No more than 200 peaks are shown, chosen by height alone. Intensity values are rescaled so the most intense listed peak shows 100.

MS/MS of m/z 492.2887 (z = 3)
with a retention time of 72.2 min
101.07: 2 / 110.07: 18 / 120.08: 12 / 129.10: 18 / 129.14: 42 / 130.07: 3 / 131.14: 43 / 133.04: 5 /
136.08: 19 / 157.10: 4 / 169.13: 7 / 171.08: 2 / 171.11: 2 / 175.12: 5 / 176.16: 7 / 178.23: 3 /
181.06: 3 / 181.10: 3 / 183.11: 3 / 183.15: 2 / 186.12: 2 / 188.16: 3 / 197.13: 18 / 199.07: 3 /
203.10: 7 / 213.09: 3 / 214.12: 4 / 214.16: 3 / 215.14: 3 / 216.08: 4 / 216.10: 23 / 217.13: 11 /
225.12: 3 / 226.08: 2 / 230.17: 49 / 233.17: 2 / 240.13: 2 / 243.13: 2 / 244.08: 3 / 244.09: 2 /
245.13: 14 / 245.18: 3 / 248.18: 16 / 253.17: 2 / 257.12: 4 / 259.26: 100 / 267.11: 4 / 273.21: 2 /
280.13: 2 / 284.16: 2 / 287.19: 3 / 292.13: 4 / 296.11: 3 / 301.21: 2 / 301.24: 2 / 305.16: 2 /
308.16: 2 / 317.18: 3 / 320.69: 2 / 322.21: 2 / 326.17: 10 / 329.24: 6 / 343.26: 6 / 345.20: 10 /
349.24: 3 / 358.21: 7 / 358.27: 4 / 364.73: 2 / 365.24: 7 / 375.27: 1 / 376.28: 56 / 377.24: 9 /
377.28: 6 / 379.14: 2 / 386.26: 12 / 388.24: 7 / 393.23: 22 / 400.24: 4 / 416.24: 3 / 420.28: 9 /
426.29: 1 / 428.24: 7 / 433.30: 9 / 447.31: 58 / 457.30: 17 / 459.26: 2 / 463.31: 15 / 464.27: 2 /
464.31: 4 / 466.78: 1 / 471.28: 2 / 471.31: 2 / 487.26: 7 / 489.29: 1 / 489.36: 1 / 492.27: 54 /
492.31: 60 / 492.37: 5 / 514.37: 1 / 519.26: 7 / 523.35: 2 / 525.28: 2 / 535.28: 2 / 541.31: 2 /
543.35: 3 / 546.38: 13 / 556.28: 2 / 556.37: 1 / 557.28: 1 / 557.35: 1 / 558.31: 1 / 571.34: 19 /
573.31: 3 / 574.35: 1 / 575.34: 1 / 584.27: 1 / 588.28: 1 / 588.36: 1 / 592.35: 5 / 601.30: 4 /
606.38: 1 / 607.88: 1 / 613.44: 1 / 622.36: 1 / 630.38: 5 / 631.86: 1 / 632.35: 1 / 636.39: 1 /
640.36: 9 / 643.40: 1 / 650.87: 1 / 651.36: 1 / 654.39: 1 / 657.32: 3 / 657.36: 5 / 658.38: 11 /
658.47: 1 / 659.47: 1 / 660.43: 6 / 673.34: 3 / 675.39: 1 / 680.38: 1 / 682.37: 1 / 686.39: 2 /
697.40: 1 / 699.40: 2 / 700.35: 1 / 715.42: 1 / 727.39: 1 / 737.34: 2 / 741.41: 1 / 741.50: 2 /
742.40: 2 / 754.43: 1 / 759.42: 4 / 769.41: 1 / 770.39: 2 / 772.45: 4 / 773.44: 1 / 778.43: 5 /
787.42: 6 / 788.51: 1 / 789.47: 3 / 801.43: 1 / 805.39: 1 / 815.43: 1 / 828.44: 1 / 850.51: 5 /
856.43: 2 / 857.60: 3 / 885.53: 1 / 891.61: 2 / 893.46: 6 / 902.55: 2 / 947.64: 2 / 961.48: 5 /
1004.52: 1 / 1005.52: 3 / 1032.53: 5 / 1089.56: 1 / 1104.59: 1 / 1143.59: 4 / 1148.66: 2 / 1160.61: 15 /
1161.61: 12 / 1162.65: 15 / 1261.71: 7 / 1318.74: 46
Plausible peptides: {"TNIPFLENVAK(+229.16)": 0.99}
Modified residues: a TMT 6/10/11-plex tag on K11 | Elemental formula: C65[13C]4H112N15[15N]O19 | Monoisotopic mass: 1473.8394 Da | Mass error: +3.3 ppm | Share of listed intensity explained: 28% | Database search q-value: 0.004 | Species: Bacillus subtilis | Observed mass: 1473.844 Da
Matched peaks: [(376.28, "y1"), (447.31, "y2"), (546.38, "y3"), (660.43, "y4"), (789.47, "y5"), (902.55, "y6"), (630.38, "y9 2+"), (216.10, "b2"), (573.31, "b5"), (686.39, "b6"), (815.43, "b7"), (358.27, "y1-H2O"), (643.40, "y4-NH3"), (322.21, "y4-NH3 2+"), (772.45, "y5-NH3"), (885.53, "y6-NH3"), (199.07, "b2-NH3"), (556.28, "b5-NH3"), (358.21, "int(IPF)"), (487.26, "int(PFLE)"), (601.30, "int(PFLEN)"), (120.08, "immonium F"), (230.17, "cleaved tag"), (129.14, "reporter"), (131.14, "reporter"), (377.28, "y1 isotope"), (557.28, "b5-NH3 isotope")]

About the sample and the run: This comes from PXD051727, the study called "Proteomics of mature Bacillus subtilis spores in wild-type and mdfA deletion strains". Organism: Bacillus subtilis PY79. Conditions of this sample: strain: PY79; material: mature spores; extract: high pH reversed-phase peptide fraction; fraction: 4. For digestion, trypsin was used. Data acquired on Orbitrap Fusion.